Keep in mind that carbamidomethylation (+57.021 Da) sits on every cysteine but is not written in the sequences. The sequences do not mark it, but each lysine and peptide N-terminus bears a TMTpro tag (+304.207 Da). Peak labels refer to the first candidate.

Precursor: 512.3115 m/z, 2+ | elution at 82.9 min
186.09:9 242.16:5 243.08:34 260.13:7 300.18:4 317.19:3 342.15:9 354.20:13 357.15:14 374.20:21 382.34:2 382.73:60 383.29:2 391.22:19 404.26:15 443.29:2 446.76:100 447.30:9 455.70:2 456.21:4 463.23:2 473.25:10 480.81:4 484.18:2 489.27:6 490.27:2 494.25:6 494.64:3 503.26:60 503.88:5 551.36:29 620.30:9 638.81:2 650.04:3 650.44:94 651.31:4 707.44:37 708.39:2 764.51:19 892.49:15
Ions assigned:
m/z 260.13: y2
m/z 317.19: y3
m/z 374.20: y4
m/z 473.25: y5
m/z 620.30: y6
m/z 404.26: b1
m/z 551.36: b2
m/z 650.44: b3
m/z 707.44: b4
m/z 764.51: b5
m/z 892.49: b6
m/z 242.16: y2-H2O
m/z 243.08: y2-NH3
m/z 300.18: y3-NH3
m/z 357.15: y4-NH3
m/z 456.21: y5-NH3
m/z 503.26: p-H2O++
m/z 651.31: b3 M+1
m/z 708.39: b4 M+1
Best hit: VFVGGQL, 0.99
Modified residues: only the fixed ones; Chemical formula: C42[13C]7H79N9[15N]2O12; Monoisotopic mass: 1022.6085 Da; Matched intensity: 59%; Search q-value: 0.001; Source protein: NAD-dependent glyceraldehyde-3-phosphate dehydrogenase (KY5_1871c, A0A291Q5A1); Protein's organism: Streptomyces formicae; Neutral mass: 1022.608 Da; Specificity: one end was not made by the enzyme; Stretches of unproven order: none

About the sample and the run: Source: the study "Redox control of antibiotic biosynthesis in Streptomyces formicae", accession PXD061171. The sample originates from Streptomyces formicae. Recorded for this sample: material: whole-cell biomass; medium: SFM agar; time: 5 days growth. Peptides were generated by digestion with trypsin. Acquisition: CID on Orbitrap Eclipse. MS2 resolution: low (0.5 m/z tolerance).